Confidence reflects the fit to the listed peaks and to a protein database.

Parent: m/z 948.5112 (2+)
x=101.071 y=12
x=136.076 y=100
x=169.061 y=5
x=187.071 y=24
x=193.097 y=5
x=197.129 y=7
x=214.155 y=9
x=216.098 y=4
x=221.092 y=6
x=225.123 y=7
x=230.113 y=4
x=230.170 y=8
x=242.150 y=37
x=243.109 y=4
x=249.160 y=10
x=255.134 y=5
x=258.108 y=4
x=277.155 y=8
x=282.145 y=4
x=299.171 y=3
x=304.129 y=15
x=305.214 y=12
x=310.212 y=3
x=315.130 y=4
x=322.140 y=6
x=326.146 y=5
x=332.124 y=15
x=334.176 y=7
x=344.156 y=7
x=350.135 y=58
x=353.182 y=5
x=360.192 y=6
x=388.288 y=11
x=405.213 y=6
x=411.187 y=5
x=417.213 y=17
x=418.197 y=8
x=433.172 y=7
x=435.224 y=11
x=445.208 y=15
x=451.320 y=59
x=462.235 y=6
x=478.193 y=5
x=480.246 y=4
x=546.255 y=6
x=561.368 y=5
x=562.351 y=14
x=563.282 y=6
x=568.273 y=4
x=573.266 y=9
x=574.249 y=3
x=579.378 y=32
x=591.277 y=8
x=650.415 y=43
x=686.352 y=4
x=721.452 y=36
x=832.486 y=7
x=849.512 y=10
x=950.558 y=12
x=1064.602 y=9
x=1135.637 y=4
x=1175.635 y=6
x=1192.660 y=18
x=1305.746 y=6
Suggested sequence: EGYLQIGANTQAAQK(+304.21)
Estimated confidence: secure
Calculated monoisotopic mass: 1895.0073 Da | Error: +0.3 ppm | Explained intensity: 82% | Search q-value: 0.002 | Taxon: Homo sapiens | Stretches of unproven order: E1-G2, L4-Q5
Peak identities: 136.076 = Y immonium, 451.320 = y1, 350.135 = b3, 650.415 = y3, 242.150 = int(LQ), 721.452 = y4, 579.378 = y2, 187.071 = b2, 1192.660 = y9, 332.124 = b3-H2O, 445.208 = b4-H2O, 562.351 = y2-NH3, 305.214 = whole tag, 101.071 = Q immonium, 950.558 = y6, 249.160 = int(YL-CO), 849.512 = y5, 573.266 = b5-H2O, 214.155 = int(LQ-CO), 1064.602 = y7, 591.277 = b5, 277.155 = int(YL), 832.486 = y5-NH3, 334.176 = int(GYL), 344.156 = int(NTQ), 221.092 = int(GY), 322.140 = a3, 1305.746 = y10, 462.235 = int(GYLQ), 405.213 = int(YLQ), 563.282 = a5, 1175.635 = y9-NH3, 326.146 = int(NTQ-H2O), 193.097 = int(GY-CO), 169.061 = b2-H2O, 561.368 = y2-H2O, 216.098 = int(NT), 1135.637 = y8, 243.109 = int(GAN), 230.113 = int(TQ), 686.352 = b6-H2O, 299.171 = int(QIG), 574.249 = b5-NH3

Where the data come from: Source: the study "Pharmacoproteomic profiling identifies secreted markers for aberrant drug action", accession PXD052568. Sample source (organism): Homo sapiens. The sample: strain: HepaRG. The enzyme used for digestion was trypsin.